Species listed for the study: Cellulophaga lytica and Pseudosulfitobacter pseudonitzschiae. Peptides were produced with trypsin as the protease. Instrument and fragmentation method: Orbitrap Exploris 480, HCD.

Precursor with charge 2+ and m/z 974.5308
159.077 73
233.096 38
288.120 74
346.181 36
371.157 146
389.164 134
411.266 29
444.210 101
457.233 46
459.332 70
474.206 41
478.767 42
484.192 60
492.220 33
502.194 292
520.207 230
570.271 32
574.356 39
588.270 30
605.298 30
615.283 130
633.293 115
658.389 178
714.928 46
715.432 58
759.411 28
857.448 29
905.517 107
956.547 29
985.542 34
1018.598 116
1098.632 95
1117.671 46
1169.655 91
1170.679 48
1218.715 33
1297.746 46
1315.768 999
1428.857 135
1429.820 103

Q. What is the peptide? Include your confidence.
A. SAETMLPTVISMLDKLAK [firm]

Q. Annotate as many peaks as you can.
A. b(2) 159.077 | TM internal 233.096 | b(3) 288.120 | TML internal 346.181 | b(4)-H2O 371.157 | b(4) 389.164 | y(4) 459.332 | b(5)-H2O 502.194 | b(5) 520.207 | y(5) 574.356 | a(6) 605.298 | b(6)-H2O 615.283 | b(6) 633.293 | y(12)^2+ 658.389 | y(13)^2+ 714.928 | y(13)^2+ M+1 715.432 | b(16)-NH3^2+ 857.448 | y(8) 905.517 | y(9) 1018.598 | y(10) 1117.671 | y(11) 1218.715 | y(12)-H2O 1297.746 | y(12) 1315.768 | y(13) 1428.857